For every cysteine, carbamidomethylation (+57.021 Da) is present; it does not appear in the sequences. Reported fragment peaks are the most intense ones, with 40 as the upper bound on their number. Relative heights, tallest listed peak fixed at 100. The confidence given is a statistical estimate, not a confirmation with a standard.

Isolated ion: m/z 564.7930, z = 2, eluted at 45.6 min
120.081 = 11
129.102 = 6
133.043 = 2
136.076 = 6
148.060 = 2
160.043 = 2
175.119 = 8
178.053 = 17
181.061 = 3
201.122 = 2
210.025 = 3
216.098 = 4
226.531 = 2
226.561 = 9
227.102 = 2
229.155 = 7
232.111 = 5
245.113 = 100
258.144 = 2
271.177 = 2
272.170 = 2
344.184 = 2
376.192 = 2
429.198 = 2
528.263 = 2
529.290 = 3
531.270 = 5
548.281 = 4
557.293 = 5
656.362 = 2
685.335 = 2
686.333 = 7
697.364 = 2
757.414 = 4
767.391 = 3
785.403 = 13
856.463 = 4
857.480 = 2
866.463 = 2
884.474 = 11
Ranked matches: {"KEEGIEVVPE": "confident"}
PTMs: none; Theoretical neutral mass: 1127.5710 Da; Mass error: +0.4 ppm; Share of listed intensity explained: 56%; Protein: Pyruvate, phosphate dikinase (CBS1_01605, A0ABX5QQD2); Position in protein: 699-708; Taxon: Fervidobacterium changbaicum; Measured neutral mass: 1127.571 Da; Order taken from the database: K1-E2, E3-I5
Interpreted peaks: 148.06 (y1) | 227.10 (y2-H2O) | 245.11 (y2) | 258.14 (b2) | 344.18 (y3) | 429.20 (int(EEGI)) | 557.29 (b5) | 686.33 (b6) | 757.41 (a7) | 767.39 (b7-H2O) | 785.40 (b7) | 866.46 (b8-H2O) | 884.47 (b8)

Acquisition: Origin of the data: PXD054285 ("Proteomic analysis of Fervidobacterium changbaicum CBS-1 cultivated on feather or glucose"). Taxonomy: Fervidobacterium changbaicum. Recorded for this sample: strain: CBS-1; genome: CP026721. Protease used: trypsin. Spectrometer: Orbitrap Exploris 480.